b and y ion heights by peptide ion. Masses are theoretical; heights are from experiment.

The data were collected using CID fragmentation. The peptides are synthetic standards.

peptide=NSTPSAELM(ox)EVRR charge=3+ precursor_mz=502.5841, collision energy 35
mz 166.114 intens 1 y2++
mz 175.119 intens 1 y1
mz 202.082 intens 8 b2
mz 280.169 intens 1 y4++
mz 303.130 intens 4 b3
mz 331.220 intens 1 y2
mz 410.229 intens 1 y6++
mz 474.750 intens 3 y7++
mz 487.215 intens 2 b5
mz 510.269 intens 1 y8++
mz 553.785 intens 2 y9++
mz 558.252 intens 1 b6
mz 559.331 intens 1 y4
mz 602.311 intens 100 y10++
mz 652.835 intens 59 y11++
mz 687.294 intens 2 b7
mz 696.351 intens 11 y12++
mz 706.366 intens 1 y5
mz 800.378 intens 1 b8
mz 819.451 intens 1 y6
mz 947.414 intens 1 b9
mz 1076.456 intens 1 b10

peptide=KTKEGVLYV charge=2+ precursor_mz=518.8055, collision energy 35
mz 230.150 intens 3 b2
mz 244.147 intens 1 b4++
mz 281.150 intens 52 y2
mz 322.192 intens 1 b6++
mz 358.245 intens 3 b3
mz 378.734 intens 4 b7++
mz 394.234 intens 6 y3
mz 404.234 intens 2 y7++
mz 454.758 intens 1 y8++
mz 460.266 intens 100 b8++
mz 487.287 intens 5 b4
mz 493.302 intens 1 y4
mz 544.309 intens 2 b5
mz 550.324 intens 1 y5
mz 643.377 intens 27 b6
mz 679.366 intens 1 y6
mz 756.461 intens 64 b7
mz 807.461 intens 13 y7
mz 908.509 intens 41 y8
mz 919.525 intens 9 b8

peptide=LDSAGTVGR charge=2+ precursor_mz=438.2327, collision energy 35
mz 175.119 intens 2 y1
mz 229.118 intens 44 b2
mz 232.140 intens 15 y2
mz 245.143 intens 1 y5++
mz 316.150 intens 15 b3
mz 324.177 intens 9 y7++
mz 331.209 intens 19 y3
mz 387.187 intens 16 b4
mz 432.257 intens 33 y4
mz 444.209 intens 1 b5
mz 489.278 intens 99 y5
mz 545.257 intens 7 b6
mz 560.315 intens 19 y6
mz 644.325 intens 5 b7
mz 647.347 intens 100 y7
mz 701.346 intens 2 b8
mz 762.374 intens 10 y8

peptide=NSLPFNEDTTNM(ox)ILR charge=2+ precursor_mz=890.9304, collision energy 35
mz 288.203 intens 1 y2
mz 315.166 intens 4 b3
mz 401.287 intens 1 y3
mz 412.219 intens 1 b4
mz 432.734 intens 1 y7++
mz 490.247 intens 1 y8++
mz 548.323 intens 2 y4
mz 559.287 intens 1 b5
mz 611.790 intens 1 y10++
mz 662.365 intens 3 y5
mz 673.330 intens 1 b6
mz 685.324 intens 1 y11++
mz 733.851 intens 100 y12++
mz 763.413 intens 4 y6
mz 790.393 intens 21 y13++
mz 802.373 intens 1 b7
mz 833.909 intens 2 y14++
mz 864.461 intens 8 y7
mz 917.400 intens 1 b8
mz 979.488 intens 9 y8
mz 1018.448 intens 1 b9
mz 1108.530 intens 5 y9
mz 1119.495 intens 1 b10
mz 1222.573 intens 6 y10
mz 1233.538 intens 1 b11
mz 1369.642 intens 2 y11
mz 1380.574 intens 1 b12
mz 1466.694 intens 33 y12
mz 1493.658 intens 1 b13
mz 1579.778 intens 1 y13
mz 1606.742 intens 2 b14

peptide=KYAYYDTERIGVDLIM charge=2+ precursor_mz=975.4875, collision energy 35
mz 292.166 intens 1 b2
mz 363.203 intens 1 b3
mz 376.226 intens 1 y3
mz 491.253 intens 1 y4
mz 517.727 intens 1 b8++
mz 523.289 intens 1 y9++
mz 526.266 intens 3 b4
mz 590.322 intens 1 y5
mz 595.777 intens 5 b9++
mz 631.326 intens 1 y11++
mz 647.343 intens 1 y6
mz 652.320 intens 3 b10++
mz 689.329 intens 3 b5
mz 712.858 intens 4 y12++
mz 730.364 intens 8 b12++
mz 760.427 intens 3 y7
mz 787.878 intens 30 b13++
mz 794.390 intens 2 y13++
mz 804.356 intens 13 b6
mz 829.908 intens 3 y14++
mz 844.420 intens 43 b14++
mz 900.962 intens 100 b15++
mz 905.404 intens 2 b7
mz 911.440 intens 51 y15++
mz 916.528 intens 9 y8
mz 1034.447 intens 3 b8
mz 1045.571 intens 3 y9
mz 1146.619 intens 13 y10
mz 1190.548 intens 5 b9
mz 1261.646 intens 7 y11
mz 1303.632 intens 8 b10
mz 1360.653 intens 3 b11
mz 1424.709 intens 10 y12
mz 1459.722 intens 2 b12
mz 1574.749 intens 2 b13
mz 1587.772 intens 6 y13
mz 1658.809 intens 6 y14
mz 1687.833 intens 3 b14
mz 1821.873 intens 3 y15

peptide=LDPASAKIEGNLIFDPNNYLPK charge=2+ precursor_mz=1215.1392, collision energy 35
mz 357.250 intens 1 y3
mz 397.208 intens 1 b4
mz 484.240 intens 1 b5
mz 520.313 intens 1 y4
mz 555.277 intens 2 b6
mz 605.327 intens 1 b12++
mz 634.356 intens 1 y5
mz 667.361 intens 1 y11++
mz 683.372 intens 1 b7
mz 724.383 intens 1 y12++
mz 735.404 intens 1 b14++
mz 748.399 intens 1 y6
mz 796.456 intens 6 b8
mz 817.415 intens 1 y14++
mz 841.443 intens 1 b16++
mz 845.452 intens 64 y7
mz 873.957 intens 1 y15++
mz 898.465 intens 1 b17++
mz 925.499 intens 6 b9
mz 938.004 intens 3 y16++
mz 955.486 intens 1 b18++
mz 960.479 intens 11 y8
mz 973.523 intens 2 y17++
mz 982.520 intens 2 b10
mz 1017.039 intens 3 y18++
mz 1037.018 intens 2 b19++
mz 1052.557 intens 1 y19++
mz 1093.560 intens 5 b20++
mz 1096.563 intens 2 b11
mz 1101.084 intens 100 y20++
mz 1107.547 intens 15 y9
mz 1142.086 intens 1 b21++
mz 1158.597 intens 1 y21++
mz 1220.631 intens 2 y10
mz 1322.731 intens 6 b13
mz 1333.715 intens 3 y11
mz 1447.758 intens 2 y12
mz 1469.800 intens 5 b14
mz 1504.779 intens 12 y13
mz 1584.827 intens 36 b15
mz 1633.822 intens 9 y14
mz 1681.880 intens 1 b16
mz 1746.906 intens 7 y15
mz 1795.922 intens 1 b17
mz 1875.001 intens 2 y16
mz 1909.965 intens 1 b18
mz 1946.038 intens 1 y17

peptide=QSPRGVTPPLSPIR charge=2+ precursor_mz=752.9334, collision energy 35
mz 216.098 intens 1 b2
mz 288.203 intens 3 y2
mz 313.151 intens 1 b3
mz 385.256 intens 15 y3
mz 390.242 intens 6 y7++
mz 412.225 intens 3 b8++
mz 440.766 intens 1 y8++
mz 460.751 intens 2 b9++
mz 469.252 intens 15 b4
mz 472.288 intens 12 y4
mz 490.300 intens 2 y9++
mz 517.293 intens 3 b10++
mz 526.273 intens 4 b5
mz 560.809 intens 2 b11++
mz 585.372 intens 3 y5
mz 596.862 intens 2 y11++
mz 609.336 intens 5 b12++
mz 625.342 intens 10 b6
mz 645.388 intens 62 y12++
mz 682.425 intens 21 y6
mz 688.904 intens 21 y13++
mz 726.389 intens 44 b7
mz 779.477 intens 100 y7
mz 823.442 intens 2 b8
mz 880.525 intens 46 y8
mz 920.495 intens 3 b9
mz 979.594 intens 14 y9
mz 1033.579 intens 28 b10
mz 1036.615 intens 73 y10
mz 1120.611 intens 38 b11
mz 1192.716 intens 1 y11
mz 1217.664 intens 1 b12
mz 1289.769 intens 1 y12
mz 1330.748 intens 33 b13
mz 1376.801 intens 1 y13

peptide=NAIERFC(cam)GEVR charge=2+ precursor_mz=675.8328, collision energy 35
mz 274.187 intens 48 y2
mz 299.171 intens 5 b3
mz 366.195 intens 1 b6++
mz 384.179 intens 1 y6++
mz 403.230 intens 1 y3
mz 428.214 intens 2 b4
mz 446.211 intens 2 b7++
mz 460.251 intens 7 y4
mz 462.229 intens 27 y7++
mz 474.721 intens 1 b8++
mz 539.243 intens 11 b9++
mz 583.293 intens 5 y9++
mz 584.315 intens 8 b5
mz 588.777 intens 6 b10++
mz 618.811 intens 6 y10++
mz 620.282 intens 10 y5
mz 731.383 intens 3 b6
mz 767.350 intens 15 y6
mz 891.414 intens 6 b7
mz 923.452 intens 2 y7
mz 948.436 intens 5 b8
mz 1052.494 intens 1 y8
mz 1077.478 intens 100 b9
mz 1165.578 intens 1 y9
mz 1176.547 intens 16 b10

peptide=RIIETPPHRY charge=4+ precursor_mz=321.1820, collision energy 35
mz 159.085 intens 1 y3+++
mz 182.081 intens 1 y1
mz 191.436 intens 1 y4+++
mz 192.142 intens 12 b3++
mz 223.787 intens 1 y5+++
mz 238.124 intens 1 y3++
mz 256.663 intens 10 b4++
mz 257.470 intens 4 y6+++
mz 270.192 intens 100 b2
mz 286.651 intens 2 y4++
mz 300.484 intens 7 y7+++
mz 307.187 intens 6 b5++
mz 315.515 intens 2 b8+++
mz 335.177 intens 22 y5++
mz 338.179 intens 10 y8+++
mz 338.182 intens 10 y2
mz 367.549 intens 1 b9+++
mz 375.873 intens 1 y9+++
mz 383.277 intens 20 b3
mz 385.701 intens 69 y6++
mz 450.222 intens 74 y7++
mz 472.769 intens 1 b8++
mz 475.241 intens 1 y3
mz 506.764 intens 1 y8++
mz 512.319 intens 3 b4
mz 550.820 intens 1 b9++
mz 563.306 intens 1 y9++
mz 572.294 intens 1 y4
mz 613.367 intens 1 b5
mz 669.347 intens 1 y5

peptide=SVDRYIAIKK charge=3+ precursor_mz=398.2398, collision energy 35
mz 147.113 intens 2 y1
mz 187.108 intens 10 b2
mz 194.650 intens 1 y3++
mz 230.168 intens 5 y4++
mz 275.208 intens 2 y2
mz 286.710 intens 2 y5++
mz 302.135 intens 1 b3
mz 311.153 intens 3 b5++
mz 367.695 intens 5 b6++
mz 388.292 intens 10 y3
mz 403.214 intens 1 b7++
mz 446.292 intens 7 y7++
mz 458.236 intens 2 b4
mz 459.329 intens 41 y4
mz 503.806 intens 100 y8++
mz 523.803 intens 1 b9++
mz 553.340 intens 6 y9++
mz 572.413 intens 2 y5
mz 621.299 intens 10 b5
mz 734.383 intens 3 b6
mz 735.476 intens 2 y6
mz 805.420 intens 1 b7
mz 918.504 intens 2 b8

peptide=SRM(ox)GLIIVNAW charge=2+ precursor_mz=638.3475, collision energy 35
mz 205.097 intens 49 y1
mz 244.140 intens 2 b2
mz 276.134 intens 8 y2
mz 281.144 intens 1 b5++
mz 390.177 intens 11 y3
mz 391.176 intens 3 b3
mz 394.228 intens 8 b7++
mz 443.763 intens 3 b8++
mz 448.197 intens 2 b4
mz 489.246 intens 11 y4
mz 500.784 intens 9 b9++
mz 536.303 intens 100 b10++
mz 561.281 intens 8 b5
mz 602.330 intens 22 y5
mz 674.365 intens 22 b6
mz 715.414 intens 3 y6
mz 787.449 intens 22 b7
mz 828.498 intens 6 y7
mz 885.519 intens 5 y8
mz 886.518 intens 28 b8
mz 1000.561 intens 14 b9
mz 1032.555 intens 1 y9
mz 1071.598 intens 65 b10
mz 1188.656 intens 1 y10